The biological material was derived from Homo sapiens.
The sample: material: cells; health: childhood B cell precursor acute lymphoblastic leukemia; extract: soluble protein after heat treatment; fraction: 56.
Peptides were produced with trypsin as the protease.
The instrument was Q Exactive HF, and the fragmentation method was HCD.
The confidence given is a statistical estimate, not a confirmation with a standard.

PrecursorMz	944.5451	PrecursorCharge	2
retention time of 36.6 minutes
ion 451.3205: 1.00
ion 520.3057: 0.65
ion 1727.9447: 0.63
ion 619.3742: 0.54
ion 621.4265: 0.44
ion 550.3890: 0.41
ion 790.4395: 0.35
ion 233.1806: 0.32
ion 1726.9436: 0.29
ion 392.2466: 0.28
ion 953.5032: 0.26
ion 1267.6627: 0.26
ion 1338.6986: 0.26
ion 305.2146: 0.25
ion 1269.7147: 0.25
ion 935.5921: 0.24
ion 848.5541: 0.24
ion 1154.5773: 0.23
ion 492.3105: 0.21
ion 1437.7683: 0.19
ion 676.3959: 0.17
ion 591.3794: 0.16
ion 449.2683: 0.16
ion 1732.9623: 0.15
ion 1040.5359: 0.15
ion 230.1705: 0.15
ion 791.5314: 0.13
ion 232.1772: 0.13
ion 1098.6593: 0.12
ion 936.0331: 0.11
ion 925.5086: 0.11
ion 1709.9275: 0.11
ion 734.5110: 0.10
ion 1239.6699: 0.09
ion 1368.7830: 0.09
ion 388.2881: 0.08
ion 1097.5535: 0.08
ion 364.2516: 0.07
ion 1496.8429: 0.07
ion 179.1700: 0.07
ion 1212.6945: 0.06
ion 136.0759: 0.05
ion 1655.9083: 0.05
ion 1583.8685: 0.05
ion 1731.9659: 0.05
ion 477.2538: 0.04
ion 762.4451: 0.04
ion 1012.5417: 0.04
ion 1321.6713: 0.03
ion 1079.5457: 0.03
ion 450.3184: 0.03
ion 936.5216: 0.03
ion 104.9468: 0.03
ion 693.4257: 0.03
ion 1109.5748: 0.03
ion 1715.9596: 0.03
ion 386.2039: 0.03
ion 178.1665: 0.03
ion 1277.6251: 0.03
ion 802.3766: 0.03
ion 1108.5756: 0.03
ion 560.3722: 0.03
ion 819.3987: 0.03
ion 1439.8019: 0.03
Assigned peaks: 451.32 [y1+ +K(tmtpro)], 550.39 [y2+ +V], 621.43 [y3+ +A], 734.51 [y4+ +L], 791.53 [y5+ +G], 848.55 [y6+ +G], 935.59 [y7+ +S], 1098.66 [y8+ +Y], 1212.69 [y9+ +N], 1269.71 [y10+ +G], 1368.78 [y11+ +V], 1496.84 [y13+ +GA], 392.25 [b1+ +(tmtpro)-S], 449.27 [b2+ +G], 520.31 [b3+ +A], 619.37 [b4+ +V], 676.40 [b5+ +G], 790.44 [b6+ +N], 953.50 [b7+ +Y], 1040.54 [b8+ +S], 1097.55 [b9+ +G], 1154.58 [b10+ +G], 1267.66 [b11+ +L], 1338.70 [b12+ +A], 1437.77 [b13+ +V], 1079.55 [b9-H2O+], 1321.67 [b12-NH3+], 364.25 [a1+], 492.31 [a3+], 591.38 [a4+], 762.45 [a6+], 925.51 [a7+], 1012.54 [a8+], 1239.67 [a11+], 936.03 [parent-NH3++], 136.08 [imm. Y], 305.21 [intact tag]
Candidate: (tmtpro)-SGAVGNYSGGLAVK(tmtpro) [99%]
Mods: a TMTpro tag on the N-terminus and a TMTpro tag on K14
Chemical formula: C71[13C]14H140N18[15N]4O25
Monoisotopic mass: 1887.0711 Da
Error: +2.4 ppm
Explained intensity: 76%
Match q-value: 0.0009
From protein: Methylated-DNA--protein-cysteine methyltransferase (MGMT, P16455)
Position in protein: 152-165
Precursor neutral mass: 1887.076 Da
Termini: one end was not made by the enzyme
Residues the ladder does not order: none